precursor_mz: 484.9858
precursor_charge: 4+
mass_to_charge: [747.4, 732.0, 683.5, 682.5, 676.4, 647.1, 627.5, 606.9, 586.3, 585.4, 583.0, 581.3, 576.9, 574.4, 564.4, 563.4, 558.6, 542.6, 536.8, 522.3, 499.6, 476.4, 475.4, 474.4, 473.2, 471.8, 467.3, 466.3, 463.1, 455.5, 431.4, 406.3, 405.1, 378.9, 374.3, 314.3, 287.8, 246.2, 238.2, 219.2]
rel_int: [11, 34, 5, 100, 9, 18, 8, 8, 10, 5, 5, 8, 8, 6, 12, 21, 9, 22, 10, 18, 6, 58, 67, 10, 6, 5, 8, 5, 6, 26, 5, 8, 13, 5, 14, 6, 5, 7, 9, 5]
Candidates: {"YMEHEKETLMAVTQAR": "fairly confident, 90%"}
Chemical formula: C82H133N23O27S2
Calculated monoisotopic mass: 1935.9183 Da
Matched intensity: 53%
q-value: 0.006
Stretches of unproven order: Y1-E7, T8-L9, A15-R16
Fragment ions: 238.2 (y(4)²⁺), 246.2 (y(2)), 287.8 (y(5)²⁺), 374.3 (y(3)), 455.5 (b(11)³⁺), 474.4 (b(7)²⁺), 475.4 (y(4)), 522.3 (b(13)³⁺), 574.4 (y(5)), 581.3 (b(9)²⁺), 647.1 (b(10)²⁺), 682.5 (b(11)²⁺), 732.0 (b(12)²⁺)

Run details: The study covers Bathymodiolus thermophilus and Bathymodiolus azoricus. Experimental condition: material: gill tissue. Cleaved with trypsin. The fragment scans are low resolution (about ±0.5 m/z).